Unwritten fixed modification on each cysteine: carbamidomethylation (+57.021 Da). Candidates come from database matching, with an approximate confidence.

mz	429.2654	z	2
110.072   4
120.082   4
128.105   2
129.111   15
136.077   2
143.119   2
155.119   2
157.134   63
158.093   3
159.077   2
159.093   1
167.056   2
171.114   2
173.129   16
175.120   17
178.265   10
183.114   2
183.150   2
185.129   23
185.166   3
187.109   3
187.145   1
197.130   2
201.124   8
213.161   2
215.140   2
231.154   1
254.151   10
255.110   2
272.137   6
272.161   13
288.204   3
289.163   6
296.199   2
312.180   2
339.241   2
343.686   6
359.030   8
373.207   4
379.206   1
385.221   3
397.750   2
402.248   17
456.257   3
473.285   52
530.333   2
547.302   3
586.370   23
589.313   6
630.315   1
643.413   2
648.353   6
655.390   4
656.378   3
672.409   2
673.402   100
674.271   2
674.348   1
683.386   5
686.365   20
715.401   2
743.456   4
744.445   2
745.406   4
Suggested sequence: ALSLAINR
Match confidence: 0.99
PTMs: none
Chemical formula: C37H68N12O11
Error: +3.7 ppm
Explained intensity: 70%
Cleavages seen: 6 of 7
Protein: Probable oligopeptide ABC transporter, substrate-binding protein (RHE_PE00041, Q2K036)
Observed mass: 856.516 Da
Assignments: a2 at 157.13, y1-NH3 at 158.09, int(LS-CO) at 173.13, y1 at 175.12, int(LS-H2O) at 183.11, b2 at 185.13, int(LS) at 201.12, b3-H2O at 254.15, y2-NH3 at 272.14, b3 at 272.16, y2 at 289.16, y3-NH3 at 385.22, y3 at 402.25, y4-NH3 at 456.26, y4 at 473.29, y5 at 586.37, y6-H2O at 655.39, y6-NH3 at 656.38, y6 at 673.40

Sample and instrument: The biological source of the sample is Rhizobium etli CFN 42. Conditions of this sample: strain: CFN42; material: bacteroids from root nodules; setting: symbiosis with Phaseolus vulgaris; time: 18 days post-inoculation. Proteins were cut into peptides with trypsin. Which instrument and fragmentation? LTQ and HCD.